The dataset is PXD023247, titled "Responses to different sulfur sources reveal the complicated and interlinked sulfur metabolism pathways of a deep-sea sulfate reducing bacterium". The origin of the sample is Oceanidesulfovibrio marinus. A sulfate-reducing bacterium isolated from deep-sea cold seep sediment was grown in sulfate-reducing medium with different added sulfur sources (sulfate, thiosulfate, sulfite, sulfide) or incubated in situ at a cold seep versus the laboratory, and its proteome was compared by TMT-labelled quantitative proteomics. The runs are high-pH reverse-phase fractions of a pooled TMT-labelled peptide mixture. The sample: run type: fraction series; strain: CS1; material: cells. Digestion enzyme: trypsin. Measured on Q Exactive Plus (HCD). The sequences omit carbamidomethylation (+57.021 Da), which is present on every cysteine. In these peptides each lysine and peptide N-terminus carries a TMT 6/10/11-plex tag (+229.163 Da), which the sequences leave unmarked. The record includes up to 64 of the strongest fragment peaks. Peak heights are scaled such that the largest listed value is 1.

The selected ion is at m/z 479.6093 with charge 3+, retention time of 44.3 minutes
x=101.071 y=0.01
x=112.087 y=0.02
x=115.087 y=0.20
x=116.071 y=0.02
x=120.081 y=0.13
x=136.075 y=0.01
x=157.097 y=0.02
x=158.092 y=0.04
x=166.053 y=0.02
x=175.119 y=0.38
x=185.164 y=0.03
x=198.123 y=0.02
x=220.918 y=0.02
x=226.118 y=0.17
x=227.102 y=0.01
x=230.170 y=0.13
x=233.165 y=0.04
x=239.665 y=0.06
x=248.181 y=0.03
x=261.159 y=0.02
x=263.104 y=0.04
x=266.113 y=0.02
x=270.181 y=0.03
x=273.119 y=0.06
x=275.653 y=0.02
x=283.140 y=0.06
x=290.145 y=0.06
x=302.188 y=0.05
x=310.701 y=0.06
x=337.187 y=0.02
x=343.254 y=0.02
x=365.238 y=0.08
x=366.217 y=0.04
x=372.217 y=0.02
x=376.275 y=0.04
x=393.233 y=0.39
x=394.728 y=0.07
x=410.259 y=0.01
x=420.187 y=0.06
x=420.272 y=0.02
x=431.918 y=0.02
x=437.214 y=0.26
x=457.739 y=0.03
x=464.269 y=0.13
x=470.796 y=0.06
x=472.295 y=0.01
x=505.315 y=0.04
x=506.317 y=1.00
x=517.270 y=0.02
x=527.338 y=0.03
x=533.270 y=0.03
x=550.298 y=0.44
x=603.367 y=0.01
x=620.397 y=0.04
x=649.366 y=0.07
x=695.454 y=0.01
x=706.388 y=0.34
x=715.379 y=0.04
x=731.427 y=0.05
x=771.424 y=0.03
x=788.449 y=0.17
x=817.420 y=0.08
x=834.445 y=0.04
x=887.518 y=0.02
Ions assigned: 175.119 [y1 +R], 290.145 [y2 +D], 437.214 [y3 +F], 550.298 [y4 +L], 275.653 [y4(2+)], 649.366 [y5 +V], 706.388 [y6 +G], 834.445 [y7 +Q], 393.233 [b1 +Y], 506.317 [b2 +I], 603.367 [b3 +P], 731.427 [b4 +Q], 788.449 [b5 +G], 887.518 [b6 +V], 158.092 [y1-NH3], 273.119 [y2-NH3], 420.187 [y3-NH3], 533.270 [y4-NH3], 817.420 [y7-NH3], 457.739 [y8-NH3(2+)], 771.424 [b5-NH3], 365.238 [a1], 157.097 [internal-GV], 198.123 [internal-PQ-CO], 226.118 [internal-PQ], 233.165 [internal-LF-CO], 261.159 [internal-LF], 263.104 [internal-FD], 270.181 [internal-GVL], 283.140 [internal-PQG], 101.071 [immonium Q], 112.087 [immonium R-NH3], 120.081 [immonium F], 136.075 [immonium Y], 230.170 [intact tag]
Best match: YIPQGVLFDR
Match probability: 99%
Modifications: only the fixed ones
Chemical formula: C65[13C]4H106N15[15N]O17
Calculated monoisotopic mass: 1435.8026 Da
Bonds covered: 9 of 9
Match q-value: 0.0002
Source protein: Periplasmic [NiFe] hydrogenase large subunit (DQK91_07035, A0A6P1ZIP9)
Neutral mass: 1435.806 Da